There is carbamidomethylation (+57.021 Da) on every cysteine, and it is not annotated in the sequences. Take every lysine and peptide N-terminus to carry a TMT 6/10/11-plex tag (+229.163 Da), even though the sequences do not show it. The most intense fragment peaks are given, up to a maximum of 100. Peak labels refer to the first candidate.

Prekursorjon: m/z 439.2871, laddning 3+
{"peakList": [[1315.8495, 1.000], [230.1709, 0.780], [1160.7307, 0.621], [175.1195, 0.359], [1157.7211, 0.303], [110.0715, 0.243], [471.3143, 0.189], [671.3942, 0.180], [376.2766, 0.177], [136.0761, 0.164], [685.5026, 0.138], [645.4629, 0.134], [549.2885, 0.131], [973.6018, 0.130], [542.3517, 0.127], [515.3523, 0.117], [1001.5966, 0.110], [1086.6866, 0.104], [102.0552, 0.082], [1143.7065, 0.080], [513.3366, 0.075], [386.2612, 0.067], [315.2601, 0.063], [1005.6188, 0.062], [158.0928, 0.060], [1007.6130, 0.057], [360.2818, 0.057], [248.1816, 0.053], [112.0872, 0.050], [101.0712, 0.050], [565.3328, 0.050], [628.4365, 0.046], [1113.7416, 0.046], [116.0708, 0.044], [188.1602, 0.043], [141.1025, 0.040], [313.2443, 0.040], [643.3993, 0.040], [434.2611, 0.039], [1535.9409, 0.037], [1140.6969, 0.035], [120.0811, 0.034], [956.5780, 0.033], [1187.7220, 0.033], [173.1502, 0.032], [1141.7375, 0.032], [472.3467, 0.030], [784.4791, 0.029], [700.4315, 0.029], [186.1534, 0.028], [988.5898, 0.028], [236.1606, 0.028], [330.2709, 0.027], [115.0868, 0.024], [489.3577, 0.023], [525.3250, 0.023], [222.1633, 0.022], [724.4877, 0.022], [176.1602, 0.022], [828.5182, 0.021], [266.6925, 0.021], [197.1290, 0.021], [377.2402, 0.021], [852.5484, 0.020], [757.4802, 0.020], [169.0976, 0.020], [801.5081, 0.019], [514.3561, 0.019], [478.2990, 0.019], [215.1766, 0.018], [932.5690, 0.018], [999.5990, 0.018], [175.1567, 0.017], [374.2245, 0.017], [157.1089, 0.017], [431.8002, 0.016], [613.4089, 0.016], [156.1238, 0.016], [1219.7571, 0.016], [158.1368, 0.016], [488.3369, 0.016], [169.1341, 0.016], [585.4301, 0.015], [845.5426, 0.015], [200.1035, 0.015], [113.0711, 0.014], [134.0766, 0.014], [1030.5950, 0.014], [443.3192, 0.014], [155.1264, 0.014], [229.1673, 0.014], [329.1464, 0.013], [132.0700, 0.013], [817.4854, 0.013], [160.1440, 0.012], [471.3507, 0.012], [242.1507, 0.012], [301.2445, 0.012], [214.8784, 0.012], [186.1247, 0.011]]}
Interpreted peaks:
mz,ion
175.1195,y1
266.6925,y2++
645.4629,y3
845.5426,y5
973.6018,y6
471.3143,b2
542.3517,b3
671.3942,b4
784.4791,b5
1141.7375,b6
157.1089,y1-H2O
158.0928,y1-NH3
515.3523,y2-NH3
628.4365,y3-NH3
757.4802,y4-NH3
828.5182,y5-NH3
956.5780,y6-NH3
478.2990,y6-H2O++
525.3250,b3-NH3
315.2601,a1
443.3192,a2
514.3561,a3
643.3993,a4
1113.7416,a6
1315.8495,p
329.1464,QAE internal
101.0712,Q immonium
102.0552,E immonium
112.0872,R-NH3 immonium
230.1709,tag ion
Matches: {"LQAEIKR": 0.99}
Modified residues: only the fixed ones
Monoisotopic mass: 1314.8389 Da
Bonds covered: 6 of 6
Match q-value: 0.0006
Source protein: Desmoplakin (DSP, P15924)
Protein positions: 1902-1908
Taxon: Homo sapiens

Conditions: Species of origin: Homo sapiens. Sample details: strain: iPSC line with NKX2-1 GFP and SFTPC tdTomato reporters; material: iPSC-derived alveolar epithelial type 2 cells; genotype: doxycycline-inducible KRAS G12D in AAVS1; extract: whole proteome; tmt mix: doxycycline vs vehicle. The peptides come from proteins digested with trypsin. Instrument = Q Exactive HF-X. These are deconvoluted peaks, so an ion of higher charge, the precursor included, can appear at its 1+ m/z.